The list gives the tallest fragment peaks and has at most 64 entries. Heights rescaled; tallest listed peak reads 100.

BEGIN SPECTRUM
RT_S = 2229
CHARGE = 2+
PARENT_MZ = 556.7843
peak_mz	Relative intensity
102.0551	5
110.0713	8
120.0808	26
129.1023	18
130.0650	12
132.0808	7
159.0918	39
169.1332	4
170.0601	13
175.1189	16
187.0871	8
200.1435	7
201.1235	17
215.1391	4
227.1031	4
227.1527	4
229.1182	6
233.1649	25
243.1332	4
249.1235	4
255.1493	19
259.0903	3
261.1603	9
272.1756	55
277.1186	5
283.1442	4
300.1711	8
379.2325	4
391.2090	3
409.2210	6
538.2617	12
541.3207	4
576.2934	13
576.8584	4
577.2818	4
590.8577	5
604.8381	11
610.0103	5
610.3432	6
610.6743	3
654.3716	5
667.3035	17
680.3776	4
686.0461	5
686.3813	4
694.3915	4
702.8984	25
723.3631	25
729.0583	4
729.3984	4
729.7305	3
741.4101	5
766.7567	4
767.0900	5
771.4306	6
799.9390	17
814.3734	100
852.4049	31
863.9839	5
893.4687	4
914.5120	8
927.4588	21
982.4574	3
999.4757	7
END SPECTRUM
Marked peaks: 175.1189 y1 +R | 391.2090 y3 +LC | 576.2934 y5 +GQ | 723.3631 y6 +F | 852.4049 y7 +E | 999.4757 y8 +F | 261.1603 b2 +LF | 233.1649 a2 | 102.0551 imm. E | 120.0808 imm. F
Possible identities:
1. LFEFGQLCR [99%]
Chemical formula: C51H77N13O13S | Calculated mass: 1111.5485 Da | Precursor error: +5.0 ppm | Matched intensity: 22% | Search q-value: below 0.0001 | Neutral mass: 1111.554 Da

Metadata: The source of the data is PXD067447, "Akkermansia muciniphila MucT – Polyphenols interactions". Sampled organism(s): Akkermansia muciniphila ATCC BAA-835. The sample: strain: MucT (ATCC BAA-835); material: cells; medium: basal medium; treatment: vehicle control; time: 21 h. Cleavage enzyme: trypsin. The spectra come from Orbitrap Exploris 480, and fragmentation was by HCD.